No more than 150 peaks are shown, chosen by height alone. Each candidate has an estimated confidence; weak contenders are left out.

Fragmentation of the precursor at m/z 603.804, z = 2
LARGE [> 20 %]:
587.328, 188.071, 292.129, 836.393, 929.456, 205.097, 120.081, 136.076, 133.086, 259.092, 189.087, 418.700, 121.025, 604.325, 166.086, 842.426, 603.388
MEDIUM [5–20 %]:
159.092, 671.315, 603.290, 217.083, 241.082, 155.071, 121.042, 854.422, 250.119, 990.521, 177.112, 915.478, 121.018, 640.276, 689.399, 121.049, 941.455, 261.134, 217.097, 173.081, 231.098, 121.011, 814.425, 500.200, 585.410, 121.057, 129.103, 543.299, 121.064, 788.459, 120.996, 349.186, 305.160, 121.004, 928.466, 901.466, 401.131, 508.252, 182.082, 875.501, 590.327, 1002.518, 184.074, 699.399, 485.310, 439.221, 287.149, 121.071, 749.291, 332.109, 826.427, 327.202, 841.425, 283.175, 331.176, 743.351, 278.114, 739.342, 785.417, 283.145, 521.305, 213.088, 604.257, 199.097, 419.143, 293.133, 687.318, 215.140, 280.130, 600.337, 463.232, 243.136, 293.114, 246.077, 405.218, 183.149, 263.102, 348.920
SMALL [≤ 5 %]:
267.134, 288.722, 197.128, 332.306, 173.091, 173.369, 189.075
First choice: SEDSVVKAVSW, 99%
PTMs: none | Molecular formula: C53H83N13O19 | Calculated monoisotopic mass: 1205.5928 Da | Share of listed intensity explained: 20% | Bonds covered: 7 of 10 | Protein's organism: Homo sapiens | Order not shown by the fragments: S1-E2, K7-V9
Peak labels: 205.097 (y1) | 292.129 (y2) | 590.327 (y5) | 689.399 (y6) | 788.459 (y7) | 875.501 (y8) | 990.521 (y9) | 217.083 (b2) | 332.109 (b3) | 419.143 (b4) | 915.478 (b9) | 1002.518 (b10) | 401.131 (b4-H2O) | 500.200 (b5-H2O) | 189.087 (a2) | 159.092 (W immonium) | 293.133 (y2 13C)

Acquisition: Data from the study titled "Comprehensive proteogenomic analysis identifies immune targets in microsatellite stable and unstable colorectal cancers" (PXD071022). Organism: Homo sapiens. Conditions of this sample: material: primary tumor tissue (sigmoid colon); clinical group: colon adenocarcinoma; extract: HLA class I peptides (W6/32 immunoprecipitation). No protease digestion was performed before the peptides were measured. Mass spectrometer: Orbitrap Ascend.